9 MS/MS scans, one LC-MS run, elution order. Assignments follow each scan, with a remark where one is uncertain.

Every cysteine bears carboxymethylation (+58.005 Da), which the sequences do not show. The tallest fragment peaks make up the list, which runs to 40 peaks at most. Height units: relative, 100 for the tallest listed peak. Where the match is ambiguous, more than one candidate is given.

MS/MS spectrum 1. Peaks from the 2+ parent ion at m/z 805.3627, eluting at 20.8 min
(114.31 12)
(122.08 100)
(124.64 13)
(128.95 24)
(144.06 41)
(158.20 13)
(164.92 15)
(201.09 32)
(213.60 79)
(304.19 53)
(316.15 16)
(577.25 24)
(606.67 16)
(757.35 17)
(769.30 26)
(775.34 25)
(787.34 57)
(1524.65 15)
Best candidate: no peptide assigned
Measured neutral mass: 1608.711 Da

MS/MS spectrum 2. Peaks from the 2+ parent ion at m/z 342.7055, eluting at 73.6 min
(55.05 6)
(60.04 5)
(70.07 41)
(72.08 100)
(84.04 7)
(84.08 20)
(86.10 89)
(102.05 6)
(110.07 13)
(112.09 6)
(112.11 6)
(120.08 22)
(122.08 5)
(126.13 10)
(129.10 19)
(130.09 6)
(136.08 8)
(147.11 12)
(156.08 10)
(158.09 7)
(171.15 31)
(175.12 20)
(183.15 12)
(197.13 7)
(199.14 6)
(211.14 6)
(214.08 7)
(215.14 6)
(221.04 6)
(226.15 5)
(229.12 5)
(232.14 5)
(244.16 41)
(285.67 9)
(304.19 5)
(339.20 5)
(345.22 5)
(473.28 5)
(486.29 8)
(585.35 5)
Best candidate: no confident match
Measured neutral mass: 683.396 Da

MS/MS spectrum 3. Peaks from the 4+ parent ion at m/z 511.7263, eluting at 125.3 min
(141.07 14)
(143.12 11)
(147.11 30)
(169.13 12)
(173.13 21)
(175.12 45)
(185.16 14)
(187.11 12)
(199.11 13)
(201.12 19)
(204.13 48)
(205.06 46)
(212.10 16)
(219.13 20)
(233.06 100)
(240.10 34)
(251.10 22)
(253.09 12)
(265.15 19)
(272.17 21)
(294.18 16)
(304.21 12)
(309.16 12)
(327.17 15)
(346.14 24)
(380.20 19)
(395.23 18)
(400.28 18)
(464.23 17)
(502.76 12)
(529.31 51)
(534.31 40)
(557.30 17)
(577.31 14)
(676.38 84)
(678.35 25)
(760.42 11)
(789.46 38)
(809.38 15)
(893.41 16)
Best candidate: EQADYCVSHM(+15.99)KPYVDGK (confidence 60%)
Measured neutral mass: 2042.876 Da
What each peak is: 147.11 = y1 +K, 204.13 = y2 +G, 678.35 = y6, 187.11 = y2-NH3, 240.10 = b2-H2O

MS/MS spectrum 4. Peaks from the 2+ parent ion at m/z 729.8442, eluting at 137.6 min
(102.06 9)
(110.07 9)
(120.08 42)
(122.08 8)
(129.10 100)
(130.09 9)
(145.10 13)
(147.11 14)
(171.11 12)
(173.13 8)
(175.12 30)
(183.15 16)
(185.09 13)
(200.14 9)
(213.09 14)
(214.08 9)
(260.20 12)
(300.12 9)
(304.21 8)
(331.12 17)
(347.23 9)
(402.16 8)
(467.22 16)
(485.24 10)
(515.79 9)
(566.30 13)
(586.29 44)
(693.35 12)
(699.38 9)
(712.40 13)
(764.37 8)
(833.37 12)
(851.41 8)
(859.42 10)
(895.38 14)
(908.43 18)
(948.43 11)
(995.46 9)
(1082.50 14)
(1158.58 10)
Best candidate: no peptide assigned
Measured neutral mass: 1457.674 Da

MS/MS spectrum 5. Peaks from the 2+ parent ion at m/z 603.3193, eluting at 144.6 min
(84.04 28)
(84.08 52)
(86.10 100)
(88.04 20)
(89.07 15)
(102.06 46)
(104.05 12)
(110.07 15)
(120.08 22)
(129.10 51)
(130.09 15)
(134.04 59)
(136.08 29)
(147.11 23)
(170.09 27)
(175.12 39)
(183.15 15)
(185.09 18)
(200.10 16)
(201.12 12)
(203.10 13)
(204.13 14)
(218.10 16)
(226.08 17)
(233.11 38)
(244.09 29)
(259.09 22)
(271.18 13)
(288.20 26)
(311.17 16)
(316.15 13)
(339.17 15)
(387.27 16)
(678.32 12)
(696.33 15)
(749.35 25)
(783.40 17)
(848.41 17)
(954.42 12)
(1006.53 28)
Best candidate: not identified
Measured neutral mass: 1204.624 Da

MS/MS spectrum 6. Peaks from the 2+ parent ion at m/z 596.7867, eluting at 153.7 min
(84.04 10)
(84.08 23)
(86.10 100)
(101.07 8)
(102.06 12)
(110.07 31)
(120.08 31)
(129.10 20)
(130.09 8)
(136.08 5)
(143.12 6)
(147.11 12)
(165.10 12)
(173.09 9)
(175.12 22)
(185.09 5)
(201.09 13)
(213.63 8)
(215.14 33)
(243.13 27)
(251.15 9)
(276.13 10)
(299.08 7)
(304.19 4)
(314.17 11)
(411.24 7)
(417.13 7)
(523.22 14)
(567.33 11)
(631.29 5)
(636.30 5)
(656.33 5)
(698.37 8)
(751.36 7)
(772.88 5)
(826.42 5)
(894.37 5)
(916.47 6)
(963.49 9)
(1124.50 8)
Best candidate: AEASGGLCGLTR (confidence 35%)
Measured neutral mass: 1191.559 Da
What each peak is: 175.12 = y1 +R, 201.09 = b2 +AE, 173.09 = a2, 84.04 = immonium E-H2O, 86.10 = immonium L/I, 102.06 = immonium E

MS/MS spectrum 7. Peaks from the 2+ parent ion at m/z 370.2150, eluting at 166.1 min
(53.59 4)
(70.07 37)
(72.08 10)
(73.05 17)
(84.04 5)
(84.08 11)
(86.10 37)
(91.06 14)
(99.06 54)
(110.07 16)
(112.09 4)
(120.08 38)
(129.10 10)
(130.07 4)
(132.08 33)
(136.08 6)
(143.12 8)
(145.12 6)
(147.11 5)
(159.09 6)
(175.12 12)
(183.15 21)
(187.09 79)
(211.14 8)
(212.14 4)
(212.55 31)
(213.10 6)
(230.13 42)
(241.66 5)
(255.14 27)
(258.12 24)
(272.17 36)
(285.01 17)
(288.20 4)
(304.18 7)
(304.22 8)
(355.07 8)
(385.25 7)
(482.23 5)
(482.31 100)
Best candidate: unassigned
Measured neutral mass: 738.415 Da

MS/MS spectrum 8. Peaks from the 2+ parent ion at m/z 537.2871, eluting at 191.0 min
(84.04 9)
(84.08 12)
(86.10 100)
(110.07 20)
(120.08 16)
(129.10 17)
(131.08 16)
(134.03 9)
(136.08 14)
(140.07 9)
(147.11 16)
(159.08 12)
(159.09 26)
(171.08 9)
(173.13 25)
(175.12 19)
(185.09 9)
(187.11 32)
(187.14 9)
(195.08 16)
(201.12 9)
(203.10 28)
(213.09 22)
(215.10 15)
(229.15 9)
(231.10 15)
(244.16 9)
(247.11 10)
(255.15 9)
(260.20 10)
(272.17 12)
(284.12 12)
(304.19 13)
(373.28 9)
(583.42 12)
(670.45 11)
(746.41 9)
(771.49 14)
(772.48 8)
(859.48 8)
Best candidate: DVSPFGNIPK (confidence 50%)
Measured neutral mass: 1072.560 Da
What each peak is: 147.11 = y1 +K, 244.16 = y2 +P, 859.48 = y8, 215.10 = b2 +DV, 129.10 = y1-H2O, 284.12 = b3-H2O, 187.11 = a2, 84.08 = immonium K-NH3, 86.10 = immonium L/I, 120.08 = immonium F

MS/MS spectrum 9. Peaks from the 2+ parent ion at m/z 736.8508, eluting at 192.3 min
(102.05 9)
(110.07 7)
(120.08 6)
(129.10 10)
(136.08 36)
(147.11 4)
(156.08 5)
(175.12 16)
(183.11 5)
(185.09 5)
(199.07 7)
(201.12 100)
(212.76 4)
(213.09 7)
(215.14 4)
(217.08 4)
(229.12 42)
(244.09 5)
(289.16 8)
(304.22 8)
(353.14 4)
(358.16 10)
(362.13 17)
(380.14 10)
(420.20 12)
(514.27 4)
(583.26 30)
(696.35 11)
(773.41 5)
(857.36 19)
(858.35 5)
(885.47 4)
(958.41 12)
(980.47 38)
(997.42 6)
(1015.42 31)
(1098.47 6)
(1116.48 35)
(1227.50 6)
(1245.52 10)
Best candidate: ESYIPTVEDTYR (confidence 70%)
Measured neutral mass: 1471.687 Da
What each peak is: 175.12 = y1 +R, 980.47 = y8, 217.08 = b2 +ES, 380.14 = b3 +Y, 199.07 = b2-H2O, 362.13 = b3-H2O, 102.05 = a1, 136.08 = immonium Y

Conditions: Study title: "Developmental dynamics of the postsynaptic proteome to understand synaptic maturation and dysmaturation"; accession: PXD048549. Organisms in this study: Callithrix jacchus and Mus musculus. Conditions of this sample: health: normal; time: adult; extract: postsynaptic density fraction. enzyme=trypsin. MS instrument: Q Exactive HF-X | fragmentation: HCD.